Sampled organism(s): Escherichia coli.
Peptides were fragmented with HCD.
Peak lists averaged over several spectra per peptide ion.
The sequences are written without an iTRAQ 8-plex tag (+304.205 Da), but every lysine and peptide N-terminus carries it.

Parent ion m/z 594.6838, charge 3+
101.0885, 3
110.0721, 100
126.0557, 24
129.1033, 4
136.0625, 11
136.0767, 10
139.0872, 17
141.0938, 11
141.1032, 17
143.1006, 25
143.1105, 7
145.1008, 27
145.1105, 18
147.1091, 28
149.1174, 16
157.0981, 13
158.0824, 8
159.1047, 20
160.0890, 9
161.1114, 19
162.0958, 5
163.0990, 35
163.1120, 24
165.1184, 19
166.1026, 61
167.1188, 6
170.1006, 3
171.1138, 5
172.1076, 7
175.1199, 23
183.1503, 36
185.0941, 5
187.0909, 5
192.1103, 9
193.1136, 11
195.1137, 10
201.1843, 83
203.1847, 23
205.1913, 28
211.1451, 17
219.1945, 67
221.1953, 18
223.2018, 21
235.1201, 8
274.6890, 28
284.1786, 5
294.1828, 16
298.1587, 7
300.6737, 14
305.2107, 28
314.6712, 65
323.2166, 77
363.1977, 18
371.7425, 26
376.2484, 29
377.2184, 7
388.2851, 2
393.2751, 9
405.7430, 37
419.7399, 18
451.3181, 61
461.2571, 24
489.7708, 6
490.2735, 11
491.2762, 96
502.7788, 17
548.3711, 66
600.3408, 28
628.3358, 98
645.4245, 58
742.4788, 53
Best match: ADHPLTTPPPK
Assignment confidence: 99%
Modified residues: only the fixed ones; Elemental formula: C67[13C]14H132N20[15N]2O22; Calculated mass: 1781.0297 Da; Matched intensity: 52%; Cleavages seen: 9 of 10; Species: Escherichia coli; Order not shown by the fragments: none
Assigned peaks:
451.3181,y(1)+
548.3711,y(2)+
274.6890,y(2)++
645.4245,y(3)+
323.2166,y(3)++
742.4788,y(4)+
371.7425,y(4)++
376.2484,b(1)+
491.2762,b(2)+
628.3358,b(3)+
314.6712,b(3)++
363.1977,b(4)++
419.7399,b(5)++
461.2571,b(6)-H2O++
600.3408,a(3)+
167.1188,internal PP-CO
183.1503,internal PL-CO
195.1137,internal PP
211.1451,internal PL
235.1201,internal HP
110.0721,imm. H
305.2107,whole tag